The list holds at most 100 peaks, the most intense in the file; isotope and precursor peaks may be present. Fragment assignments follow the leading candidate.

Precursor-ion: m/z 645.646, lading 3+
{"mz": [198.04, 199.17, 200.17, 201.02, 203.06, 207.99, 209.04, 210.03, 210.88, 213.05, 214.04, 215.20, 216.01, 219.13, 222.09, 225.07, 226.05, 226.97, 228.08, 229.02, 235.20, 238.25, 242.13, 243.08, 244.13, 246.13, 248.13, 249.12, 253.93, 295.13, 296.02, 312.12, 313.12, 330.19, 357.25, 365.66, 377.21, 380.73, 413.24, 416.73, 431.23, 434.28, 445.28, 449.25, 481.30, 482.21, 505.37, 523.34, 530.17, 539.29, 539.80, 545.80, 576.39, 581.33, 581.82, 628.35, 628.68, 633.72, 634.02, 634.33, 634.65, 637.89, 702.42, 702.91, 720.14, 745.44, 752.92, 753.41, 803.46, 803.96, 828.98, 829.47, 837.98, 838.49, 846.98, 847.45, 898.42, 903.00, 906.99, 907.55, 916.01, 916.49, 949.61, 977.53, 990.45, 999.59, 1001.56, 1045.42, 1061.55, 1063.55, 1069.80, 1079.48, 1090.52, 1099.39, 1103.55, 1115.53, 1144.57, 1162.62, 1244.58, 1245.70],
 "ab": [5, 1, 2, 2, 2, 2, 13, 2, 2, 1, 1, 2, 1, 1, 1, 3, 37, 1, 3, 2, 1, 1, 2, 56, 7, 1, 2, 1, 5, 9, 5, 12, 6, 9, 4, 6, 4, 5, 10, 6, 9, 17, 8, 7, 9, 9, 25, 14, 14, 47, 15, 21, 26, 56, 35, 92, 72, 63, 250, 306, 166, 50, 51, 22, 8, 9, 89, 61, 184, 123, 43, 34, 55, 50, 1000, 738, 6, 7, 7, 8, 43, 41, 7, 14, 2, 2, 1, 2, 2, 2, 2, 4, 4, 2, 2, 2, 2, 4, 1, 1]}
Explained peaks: 545.80 (y8^2); 581.33 (y9^2 +A); 637.89 (y10^2 +I); 702.42 (y11^2 +E); 752.92 (y12^2 +T); 803.46 (y13^2 +T); 846.98 (y14^2 +S); 243.08 (b2 +NQ); 837.98 (y14-H2O^2); 226.05 (b2-NH3)
Rank 1: NQSTTEIAEEMEQRLR, good
PTMs: none
Formula: C77H131N25O31S
Bond coverage: 7 of 15
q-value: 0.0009
Organism: Acidithiobacillus caldus

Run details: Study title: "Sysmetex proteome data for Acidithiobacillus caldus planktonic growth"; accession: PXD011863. The sample material stems from Acidithiobacillus caldus. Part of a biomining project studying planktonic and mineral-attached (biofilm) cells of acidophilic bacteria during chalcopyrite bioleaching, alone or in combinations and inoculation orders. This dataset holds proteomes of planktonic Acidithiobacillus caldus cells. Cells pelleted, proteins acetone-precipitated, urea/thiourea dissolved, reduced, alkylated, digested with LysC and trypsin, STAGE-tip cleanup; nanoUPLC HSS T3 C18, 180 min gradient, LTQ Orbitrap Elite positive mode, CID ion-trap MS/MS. Experimental condition: material: planktonic cells. Protein cleavage by trypsin. Acquisition instrument: LTQ Orbitrap Elite. Expect fragment mass errors of up to 0.5 m/z.